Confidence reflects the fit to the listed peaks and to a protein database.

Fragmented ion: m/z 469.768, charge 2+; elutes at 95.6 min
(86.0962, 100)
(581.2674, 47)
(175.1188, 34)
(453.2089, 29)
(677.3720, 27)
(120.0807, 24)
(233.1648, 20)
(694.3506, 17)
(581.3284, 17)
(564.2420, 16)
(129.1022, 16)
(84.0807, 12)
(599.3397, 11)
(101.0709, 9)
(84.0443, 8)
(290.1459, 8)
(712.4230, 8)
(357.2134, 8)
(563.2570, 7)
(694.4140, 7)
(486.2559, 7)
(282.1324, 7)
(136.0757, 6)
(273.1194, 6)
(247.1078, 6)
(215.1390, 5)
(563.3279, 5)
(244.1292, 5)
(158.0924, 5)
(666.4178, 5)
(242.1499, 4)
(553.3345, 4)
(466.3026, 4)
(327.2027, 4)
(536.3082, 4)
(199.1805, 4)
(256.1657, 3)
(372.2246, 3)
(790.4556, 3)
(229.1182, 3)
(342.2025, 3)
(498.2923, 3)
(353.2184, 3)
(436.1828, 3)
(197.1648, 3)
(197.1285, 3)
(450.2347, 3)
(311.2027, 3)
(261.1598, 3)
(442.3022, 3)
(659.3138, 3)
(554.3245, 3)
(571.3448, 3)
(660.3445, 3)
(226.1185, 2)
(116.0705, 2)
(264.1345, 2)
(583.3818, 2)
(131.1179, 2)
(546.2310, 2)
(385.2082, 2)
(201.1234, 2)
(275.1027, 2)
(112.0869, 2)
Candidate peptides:
1) FINFQLR via the M+1 peak [speculative]
Annotation: imm Q-NH3 (84.0443), imm L/I (86.0962), imm Q (101.0709), imm R-NH3 (112.0869), imm F (120.0807), y1-NH3 (158.0924), y1 (175.1188), a2 (233.1648), b2 (261.1598), y4 (563.3279), y5-NH3 (660.3445), y5 (677.3720), y6 (790.4556)

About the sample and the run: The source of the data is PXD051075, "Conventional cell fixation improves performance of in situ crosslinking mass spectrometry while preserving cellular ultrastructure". The study's record names Escherichia coli and Homo sapiens. The proteins underwent trypsin digestion. Instrument: Orbitrap Eclipse, HCD.